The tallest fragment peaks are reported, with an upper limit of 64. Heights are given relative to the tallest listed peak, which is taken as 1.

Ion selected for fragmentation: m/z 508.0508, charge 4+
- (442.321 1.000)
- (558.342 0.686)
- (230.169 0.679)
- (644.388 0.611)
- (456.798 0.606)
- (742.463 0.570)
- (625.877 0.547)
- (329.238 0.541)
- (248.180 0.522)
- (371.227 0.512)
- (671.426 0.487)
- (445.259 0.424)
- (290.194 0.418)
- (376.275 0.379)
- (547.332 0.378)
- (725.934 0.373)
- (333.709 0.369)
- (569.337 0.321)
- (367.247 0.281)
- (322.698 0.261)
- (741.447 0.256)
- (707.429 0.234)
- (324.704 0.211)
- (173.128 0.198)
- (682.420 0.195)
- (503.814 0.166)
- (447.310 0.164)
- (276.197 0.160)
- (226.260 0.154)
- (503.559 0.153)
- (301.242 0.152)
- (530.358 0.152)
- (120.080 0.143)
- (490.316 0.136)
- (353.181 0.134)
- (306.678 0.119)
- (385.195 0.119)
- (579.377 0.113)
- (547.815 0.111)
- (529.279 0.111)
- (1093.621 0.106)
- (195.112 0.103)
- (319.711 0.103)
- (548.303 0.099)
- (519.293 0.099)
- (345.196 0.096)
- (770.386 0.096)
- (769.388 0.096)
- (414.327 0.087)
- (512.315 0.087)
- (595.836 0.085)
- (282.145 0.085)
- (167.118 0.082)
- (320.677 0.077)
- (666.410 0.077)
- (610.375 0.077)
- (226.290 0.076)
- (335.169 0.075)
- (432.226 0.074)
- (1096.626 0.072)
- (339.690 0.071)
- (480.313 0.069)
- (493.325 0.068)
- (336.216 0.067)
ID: [TMT6plex]-SQLLAPPPPSAPPGNK[TMT6plex]
Probability: 99%
Alternatives: none in contention
Modifications: a TMT 6/10/11-plex tag on the N-terminus and a TMT 6/10/11-plex tag on K16
Taxon: Homo sapiens
Residues the ladder does not order: S1-Q2, P8-A11
Peak annotations: 376.275 (y1); 490.316 (y2); 547.332 (y3); 644.388 (y4); 322.698 (y4^2); 741.447 (y5); 371.227 (y5^2); 1093.621 (y9); 595.836 (y10^2); 445.259 (b2); 558.342 (b3); 671.426 (b4); 742.463 (b5); 282.145 (int. PPS); 353.181 (int. PPSA); 230.169 (whole tag)

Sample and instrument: Sample organism: Homo sapiens. Experimental condition: strain: SaOS-2; material: osteosarcoma cells; tmt mix: MST4 overexpression and empty vector control, three replicates each. Proteins were digested with trypsin. Measured on Orbitrap Fusion (HCD).